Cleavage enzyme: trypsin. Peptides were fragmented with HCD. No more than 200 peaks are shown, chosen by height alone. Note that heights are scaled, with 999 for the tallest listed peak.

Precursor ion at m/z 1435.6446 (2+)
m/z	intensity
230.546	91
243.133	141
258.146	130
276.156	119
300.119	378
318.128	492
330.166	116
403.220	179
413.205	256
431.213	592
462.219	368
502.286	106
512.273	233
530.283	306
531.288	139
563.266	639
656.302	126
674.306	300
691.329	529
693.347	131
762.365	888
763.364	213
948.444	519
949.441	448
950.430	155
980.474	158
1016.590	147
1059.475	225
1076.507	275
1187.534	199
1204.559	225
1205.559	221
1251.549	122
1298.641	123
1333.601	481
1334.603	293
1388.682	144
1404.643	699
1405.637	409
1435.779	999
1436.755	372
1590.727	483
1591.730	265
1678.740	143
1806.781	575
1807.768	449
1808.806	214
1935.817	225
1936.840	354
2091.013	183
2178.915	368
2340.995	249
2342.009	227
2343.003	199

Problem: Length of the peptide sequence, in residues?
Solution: Its length is 24 residues.

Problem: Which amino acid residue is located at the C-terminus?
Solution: Residue: lysine (K).

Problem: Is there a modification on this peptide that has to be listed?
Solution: Negative.

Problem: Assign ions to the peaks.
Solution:
276.156  y2
462.219  y4
563.266  y5
691.329  y6
762.365  y7
948.444  y8
1076.507  y9
1204.559  y10
1333.601  y11
1404.643  y12
1590.727  y13
1806.781  y15
1935.817  y16
2340.995  y19
318.128  b3
431.213  b4
530.283  b5
693.347  b6
258.146  y2-H2O
674.306  y6-NH3
1059.475  y9-NH3
1187.534  y10-NH3
300.119  b3-H2O
413.205  b4-H2O
512.273  b5-H2O
403.220  a4
502.286  a5
243.133  EL internal
330.166  SEL internal
531.288  b5 iso1
763.364  y7 iso1
949.441  y8 iso1
1205.559  y10 iso1
1334.603  y11 iso1
1405.637  y12 iso1
1591.730  y13 iso1
2342.009  y19 iso1
2343.003  y19 iso2

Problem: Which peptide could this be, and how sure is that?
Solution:
1. TSELVYNQESEWAEQQWAQTGEEK (99%)

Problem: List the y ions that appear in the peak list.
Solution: y2, y4, y5, y6, y7, y8, y9, y10, y11, y12, y13, y15, y16 and y19.

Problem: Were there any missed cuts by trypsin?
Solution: No missed cleavages.